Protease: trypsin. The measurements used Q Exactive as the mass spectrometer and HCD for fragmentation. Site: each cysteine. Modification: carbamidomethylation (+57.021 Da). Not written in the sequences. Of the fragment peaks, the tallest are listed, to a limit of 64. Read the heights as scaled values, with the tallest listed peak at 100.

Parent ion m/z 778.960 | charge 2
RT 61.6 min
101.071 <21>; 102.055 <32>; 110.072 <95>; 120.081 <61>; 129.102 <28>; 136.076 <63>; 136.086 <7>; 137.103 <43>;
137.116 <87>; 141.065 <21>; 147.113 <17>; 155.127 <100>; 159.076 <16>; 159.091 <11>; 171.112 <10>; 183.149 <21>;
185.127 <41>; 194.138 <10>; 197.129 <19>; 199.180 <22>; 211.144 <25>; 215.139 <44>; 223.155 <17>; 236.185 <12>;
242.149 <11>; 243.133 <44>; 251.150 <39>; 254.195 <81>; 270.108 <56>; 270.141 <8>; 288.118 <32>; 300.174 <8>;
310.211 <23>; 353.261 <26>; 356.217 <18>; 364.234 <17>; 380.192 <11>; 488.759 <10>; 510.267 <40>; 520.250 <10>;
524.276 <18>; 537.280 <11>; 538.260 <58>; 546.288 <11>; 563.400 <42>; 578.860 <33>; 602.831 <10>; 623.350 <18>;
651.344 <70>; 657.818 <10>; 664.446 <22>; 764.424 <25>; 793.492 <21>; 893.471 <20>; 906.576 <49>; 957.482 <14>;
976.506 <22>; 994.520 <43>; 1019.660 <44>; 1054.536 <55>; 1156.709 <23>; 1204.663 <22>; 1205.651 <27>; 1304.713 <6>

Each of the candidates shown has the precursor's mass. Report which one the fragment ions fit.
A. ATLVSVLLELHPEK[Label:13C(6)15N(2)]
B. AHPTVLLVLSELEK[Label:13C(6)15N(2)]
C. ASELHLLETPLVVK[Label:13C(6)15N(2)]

Answer: C

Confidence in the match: high
Explained peaks:
102.06 imm E
110.07 imm H
137.12 y(1)-18
141.07 b(2)-18
155.13 y(1)
159.08 b(2)
183.15 int. PL-28
211.14 int. PL
215.14 int. EL-28
223.16 int. LH-28
236.19 y(2)-18
243.13 int. EL
251.15 int. LH
254.20 y(2)
270.11 b(3)-18
288.12 b(3)
310.21 int. PLV
353.26 y(3)
356.22 int. LLE
364.23 int. LHL
380.19 int. ELH
488.76 b(9)-18(2+)
510.27 a(5)
520.25 b(5)-18
537.28 b(10)-18(2+)
538.26 b(5)
546.29 b(10)(2+)
563.40 y(5)
578.86 y(10)(2+)
602.83 b(11)(2+)
623.35 a(6)
651.34 b(6)
664.45 y(6)
764.42 b(7)
793.49 y(7)
893.47 b(8)
906.58 y(8)
976.51 b(9)-18
994.52 b(9)
1019.66 y(9)
1156.71 y(10)
1204.66 b(11)